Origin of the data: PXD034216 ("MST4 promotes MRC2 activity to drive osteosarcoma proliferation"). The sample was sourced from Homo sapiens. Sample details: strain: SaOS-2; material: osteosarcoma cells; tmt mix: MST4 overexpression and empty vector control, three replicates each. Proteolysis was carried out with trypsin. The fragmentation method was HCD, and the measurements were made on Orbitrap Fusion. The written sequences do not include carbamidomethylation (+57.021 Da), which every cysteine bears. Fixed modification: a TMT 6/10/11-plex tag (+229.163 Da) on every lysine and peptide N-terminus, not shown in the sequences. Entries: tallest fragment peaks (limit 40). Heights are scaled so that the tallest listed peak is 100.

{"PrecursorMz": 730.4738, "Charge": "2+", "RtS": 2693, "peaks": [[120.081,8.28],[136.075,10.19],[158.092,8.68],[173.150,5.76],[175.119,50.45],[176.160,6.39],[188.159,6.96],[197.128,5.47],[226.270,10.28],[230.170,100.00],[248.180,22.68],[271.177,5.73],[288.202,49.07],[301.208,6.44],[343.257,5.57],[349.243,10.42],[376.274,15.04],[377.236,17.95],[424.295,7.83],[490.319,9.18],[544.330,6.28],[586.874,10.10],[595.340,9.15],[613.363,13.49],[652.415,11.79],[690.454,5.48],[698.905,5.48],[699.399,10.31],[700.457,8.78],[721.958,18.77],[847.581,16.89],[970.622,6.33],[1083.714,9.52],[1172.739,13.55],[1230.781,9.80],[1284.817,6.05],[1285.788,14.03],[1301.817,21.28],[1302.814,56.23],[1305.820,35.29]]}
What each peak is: y_1 +R 175.119; y_2 +L 288.202; y_5 +PVE 613.363; y_6 +K 970.622; y_7 +L 1083.714; b_1 +F 377.236; b_2 +L 490.319; b_3 +K 847.581; b_6 +PVE 1172.739; b_6^2 586.874; y_1-NH3 158.092; y_2-NH3 271.177; a_1 349.243; p-NH3^2 721.958; F immonium 120.081; cleaved tag 230.170
Candidate: FLKPVELR (0.99)
Modified residues: only the fixed ones | Formula: C64[13C]8H120N14[15N]2O15 | Theoretical neutral mass: 1458.9328 Da | Backbone bonds with an ion: 5 of 7 | From protein: Tight junction protein 1 (TJP1, Q07157) | Position in protein: 1707-1714 | Precursor neutral mass: 1458.933 Da | Residues the ladder does not order: P4-E6